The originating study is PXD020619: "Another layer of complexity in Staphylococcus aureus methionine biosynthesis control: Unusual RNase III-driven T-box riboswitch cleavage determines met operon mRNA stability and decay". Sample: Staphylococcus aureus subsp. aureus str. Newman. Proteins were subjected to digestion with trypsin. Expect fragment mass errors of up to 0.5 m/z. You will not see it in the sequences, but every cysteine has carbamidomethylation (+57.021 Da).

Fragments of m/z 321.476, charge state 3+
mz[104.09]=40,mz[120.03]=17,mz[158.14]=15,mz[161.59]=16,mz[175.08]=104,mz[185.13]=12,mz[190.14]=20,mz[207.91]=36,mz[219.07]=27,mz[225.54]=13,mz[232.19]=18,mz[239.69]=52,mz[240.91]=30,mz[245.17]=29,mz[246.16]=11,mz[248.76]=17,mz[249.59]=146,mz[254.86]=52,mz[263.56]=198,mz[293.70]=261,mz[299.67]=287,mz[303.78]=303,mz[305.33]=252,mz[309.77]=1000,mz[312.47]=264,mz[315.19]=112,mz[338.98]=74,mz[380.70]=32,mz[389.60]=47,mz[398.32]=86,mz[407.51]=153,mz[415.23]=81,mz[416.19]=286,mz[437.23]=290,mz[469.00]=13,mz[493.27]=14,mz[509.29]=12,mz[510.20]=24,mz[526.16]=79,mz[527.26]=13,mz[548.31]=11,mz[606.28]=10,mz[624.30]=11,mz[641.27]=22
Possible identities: {"MHEQDFR": 0.98}
Mods: none; Formula: C40H59N13O13S; Calculated monoisotopic mass: 961.4076 Da; Share of listed intensity explained: 30%; Bond coverage: 5 of 6; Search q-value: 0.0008; Protein: Uncharacterized protein (NWMN_0647, A0A0H3K6N5); Location: 1-7; Taxon: Staphylococcus aureus; Neutral mass: 961.406 Da
Assigned peaks: 175.08 -> y1; 437.23 -> y3; 219.07 -> y3^2; 416.19 -> y6^2; 398.32 -> b3; 526.16 -> b4; 263.56 -> b4^2; 641.27 -> b5; 312.47 -> b5-H2O^2 or b5-NH3^2; 527.26 -> b4 isotope